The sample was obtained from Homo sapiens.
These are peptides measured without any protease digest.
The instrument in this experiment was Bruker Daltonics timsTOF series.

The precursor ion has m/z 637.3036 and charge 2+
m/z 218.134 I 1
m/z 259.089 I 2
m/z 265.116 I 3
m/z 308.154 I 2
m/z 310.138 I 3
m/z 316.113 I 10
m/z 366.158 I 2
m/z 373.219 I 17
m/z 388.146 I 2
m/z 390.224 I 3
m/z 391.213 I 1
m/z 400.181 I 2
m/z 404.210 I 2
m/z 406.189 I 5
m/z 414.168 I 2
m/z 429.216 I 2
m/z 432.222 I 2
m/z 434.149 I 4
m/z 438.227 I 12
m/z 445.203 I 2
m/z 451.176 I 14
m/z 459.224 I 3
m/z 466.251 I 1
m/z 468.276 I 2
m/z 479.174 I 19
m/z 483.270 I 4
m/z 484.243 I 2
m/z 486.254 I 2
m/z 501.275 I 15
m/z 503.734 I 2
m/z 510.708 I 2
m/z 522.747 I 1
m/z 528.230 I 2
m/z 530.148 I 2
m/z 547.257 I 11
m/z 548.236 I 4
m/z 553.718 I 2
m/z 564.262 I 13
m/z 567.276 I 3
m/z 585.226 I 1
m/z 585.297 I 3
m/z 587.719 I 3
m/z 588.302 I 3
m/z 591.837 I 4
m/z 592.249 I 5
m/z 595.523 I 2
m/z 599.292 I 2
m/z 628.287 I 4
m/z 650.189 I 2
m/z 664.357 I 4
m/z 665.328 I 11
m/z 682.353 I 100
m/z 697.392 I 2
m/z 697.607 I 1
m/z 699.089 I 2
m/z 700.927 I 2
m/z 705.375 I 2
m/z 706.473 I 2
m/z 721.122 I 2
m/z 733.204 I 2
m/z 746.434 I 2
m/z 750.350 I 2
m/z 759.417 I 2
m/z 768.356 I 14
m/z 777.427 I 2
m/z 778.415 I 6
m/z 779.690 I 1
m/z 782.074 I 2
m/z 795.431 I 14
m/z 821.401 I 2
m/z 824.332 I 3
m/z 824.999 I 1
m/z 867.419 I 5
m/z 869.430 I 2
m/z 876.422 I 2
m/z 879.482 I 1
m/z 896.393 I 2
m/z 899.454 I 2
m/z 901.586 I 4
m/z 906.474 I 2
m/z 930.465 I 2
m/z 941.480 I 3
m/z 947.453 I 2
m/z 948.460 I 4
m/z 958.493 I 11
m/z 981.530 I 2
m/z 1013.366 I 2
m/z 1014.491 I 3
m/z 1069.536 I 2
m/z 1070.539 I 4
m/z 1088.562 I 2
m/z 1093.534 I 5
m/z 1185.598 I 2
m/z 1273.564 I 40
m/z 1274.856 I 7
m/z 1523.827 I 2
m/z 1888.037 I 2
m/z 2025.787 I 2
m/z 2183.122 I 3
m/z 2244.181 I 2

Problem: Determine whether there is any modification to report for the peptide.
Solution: The answer is no.

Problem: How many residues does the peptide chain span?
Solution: The peptide is 10 residues long.

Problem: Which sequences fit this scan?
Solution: GEEYIPFKQY
How sure: confident

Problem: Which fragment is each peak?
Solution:
| m/z | ion |
|---|---|
| 259.089 | internal EE |
| 310.138 | y2 |
| 316.113 | b3 |
| 373.219 | internal PFK |
| 406.189 | internal EYI |
| 438.227 | y3 |
| 451.176 | a4 |
| 479.174 | b4 |
| 501.275 | internal PFKQ |
| 564.262 | a5 |
| 585.297 | y4 |
| 592.249 | b5 |
| 628.287 | precursor-H2O++ |
| 665.328 | y5-NH3 |
| 682.353 | y5 |
| 778.415 | y6-NH3 |
| 795.431 | y6 |
| 941.480 | y7-NH3 |
| 947.453 | b8-NH3 |
| 958.493 | y7 |
| 1069.536 | y8-H2O |
| 1070.539 | y8-NH3 |

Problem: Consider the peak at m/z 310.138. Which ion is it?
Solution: m/z 310.138 is y2: the last 2 residues (QY), charge 1+.

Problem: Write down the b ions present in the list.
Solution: b3, b4 and b5.

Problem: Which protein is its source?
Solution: Glutathione peroxidase 3 (GPX3, P22352), residues 50 to 59.

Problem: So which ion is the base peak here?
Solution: Assignment for m/z 682.353: y5, i.e. the last 5 residues (PFKQY), charge 1+.